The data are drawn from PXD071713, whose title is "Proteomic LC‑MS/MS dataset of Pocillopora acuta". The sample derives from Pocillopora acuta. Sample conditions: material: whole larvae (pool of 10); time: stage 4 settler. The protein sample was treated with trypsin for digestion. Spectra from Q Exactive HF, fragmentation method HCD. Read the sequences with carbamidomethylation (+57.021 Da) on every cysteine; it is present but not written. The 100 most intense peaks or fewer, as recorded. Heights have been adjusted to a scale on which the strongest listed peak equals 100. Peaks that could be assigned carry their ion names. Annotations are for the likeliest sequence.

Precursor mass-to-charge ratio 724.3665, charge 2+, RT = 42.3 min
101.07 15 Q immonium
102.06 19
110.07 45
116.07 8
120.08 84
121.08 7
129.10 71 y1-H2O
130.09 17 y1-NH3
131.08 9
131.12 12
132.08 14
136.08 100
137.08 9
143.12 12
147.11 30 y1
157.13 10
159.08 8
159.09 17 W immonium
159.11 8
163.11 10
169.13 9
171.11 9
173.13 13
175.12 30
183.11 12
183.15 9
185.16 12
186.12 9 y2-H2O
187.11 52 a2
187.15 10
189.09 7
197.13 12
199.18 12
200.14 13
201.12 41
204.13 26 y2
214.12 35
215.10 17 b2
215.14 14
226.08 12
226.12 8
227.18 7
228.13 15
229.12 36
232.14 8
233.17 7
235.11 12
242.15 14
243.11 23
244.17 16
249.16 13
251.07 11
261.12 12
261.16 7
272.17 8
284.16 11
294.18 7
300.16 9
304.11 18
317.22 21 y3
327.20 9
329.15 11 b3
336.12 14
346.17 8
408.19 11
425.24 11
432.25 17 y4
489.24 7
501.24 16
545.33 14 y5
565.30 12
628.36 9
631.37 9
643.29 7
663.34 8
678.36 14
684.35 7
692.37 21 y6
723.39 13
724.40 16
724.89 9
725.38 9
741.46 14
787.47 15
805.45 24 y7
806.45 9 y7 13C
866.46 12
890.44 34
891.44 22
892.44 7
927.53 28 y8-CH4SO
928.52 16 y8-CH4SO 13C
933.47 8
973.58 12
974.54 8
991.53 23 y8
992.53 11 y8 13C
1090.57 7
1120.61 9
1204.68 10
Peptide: DVNQWLM[Oxidation]IDLGK (0.99)
Bonds covered: 10 of 11
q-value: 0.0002
Observed mass: 1446.718 Da
Residues the ladder does not order: D1-V2